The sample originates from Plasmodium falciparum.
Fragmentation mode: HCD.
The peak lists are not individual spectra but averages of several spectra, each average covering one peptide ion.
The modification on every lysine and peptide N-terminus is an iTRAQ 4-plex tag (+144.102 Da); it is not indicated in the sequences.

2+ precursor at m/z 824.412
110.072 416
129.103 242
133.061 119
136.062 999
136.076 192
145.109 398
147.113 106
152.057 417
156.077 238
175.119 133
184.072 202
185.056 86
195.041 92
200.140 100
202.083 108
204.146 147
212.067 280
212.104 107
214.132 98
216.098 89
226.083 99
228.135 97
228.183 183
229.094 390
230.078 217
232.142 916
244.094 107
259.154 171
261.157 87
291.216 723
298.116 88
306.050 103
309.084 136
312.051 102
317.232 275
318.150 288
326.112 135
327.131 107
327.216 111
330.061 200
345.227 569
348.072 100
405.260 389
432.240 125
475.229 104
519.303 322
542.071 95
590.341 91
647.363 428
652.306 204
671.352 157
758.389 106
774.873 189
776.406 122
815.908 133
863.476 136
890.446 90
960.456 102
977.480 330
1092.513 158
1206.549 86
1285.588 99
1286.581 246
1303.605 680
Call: SIPNDSNEGANNK
Confidence in the match: 99%
Modified residues: only the fixed ones; Formula: C61[13C]6H110N20[15N]2O26; Calculated monoisotopic mass: 1646.8104 Da; Explained intensity: 59%
Peak labels:
* 145.109 = intact tag
* 184.072 = SN-H2O internal
* 202.083 = SN internal
* 204.146 = a1
* 212.104 = PN internal
* 216.098 = NE-CO internal
* 226.083 = NE-H2O internal
* 229.094 = NN internal
* 230.078 = ND internal
* 232.142 = b1
* 244.094 = NE internal
* 291.216 = y1
* 317.232 = a2
* 327.131 = PND internal
* 327.216 = b2-H2O
* 345.227 = b2
* 405.260 = y2
* 519.303 = y3
* 590.341 = y4
* 647.363 = y5
* 652.306 = y11^2
* 671.352 = b5
* 758.389 = b6
* 776.406 = y6
* 815.908 = precursor-NH3^2
* 890.446 = y7
* 960.456 = y8-NH3
* 977.480 = y8
* 1092.513 = y9
* 1206.549 = y10
* 1285.588 = y11-H2O
* 1286.581 = y11-NH3
* 1303.605 = y11